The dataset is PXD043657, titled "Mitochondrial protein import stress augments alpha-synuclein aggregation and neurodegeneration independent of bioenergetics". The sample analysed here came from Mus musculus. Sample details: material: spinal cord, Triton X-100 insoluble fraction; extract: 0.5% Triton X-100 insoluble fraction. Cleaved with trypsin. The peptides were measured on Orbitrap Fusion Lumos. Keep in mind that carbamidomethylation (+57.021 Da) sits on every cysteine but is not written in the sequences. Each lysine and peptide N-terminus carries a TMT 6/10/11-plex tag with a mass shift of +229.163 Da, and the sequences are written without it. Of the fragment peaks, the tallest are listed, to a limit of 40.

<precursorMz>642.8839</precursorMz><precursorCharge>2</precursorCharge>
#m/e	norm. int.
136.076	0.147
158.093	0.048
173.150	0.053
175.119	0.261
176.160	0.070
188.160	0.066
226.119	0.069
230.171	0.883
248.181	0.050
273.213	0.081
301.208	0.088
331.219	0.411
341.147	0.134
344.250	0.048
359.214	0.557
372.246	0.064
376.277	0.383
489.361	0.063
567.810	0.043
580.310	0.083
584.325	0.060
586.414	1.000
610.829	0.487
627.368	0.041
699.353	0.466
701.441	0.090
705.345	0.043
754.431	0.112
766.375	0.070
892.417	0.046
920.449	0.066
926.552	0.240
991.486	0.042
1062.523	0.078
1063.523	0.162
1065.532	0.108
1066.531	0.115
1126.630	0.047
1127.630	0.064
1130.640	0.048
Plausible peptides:
- EPQDPLK (0.99)
Molecular formula: C52[13C]8H99N11[15N]2O17
Theoretical neutral mass: 1283.7491 Da
Precursor error: +3.2 ppm
Source protein: Protein bassoon (Bsn, O88737)
Peaks accounted for: 226.119 [internal PQ]; 230.171 [tag ion]; 331.219 [a1]; 341.147 [internal PQD]; 359.214 [b1]; 376.277 [y1]; 489.361 [y2]; 584.325 [b3]; 586.414 [y3]; 699.353 [b4]; 701.441 [y4]; 926.552 [y6]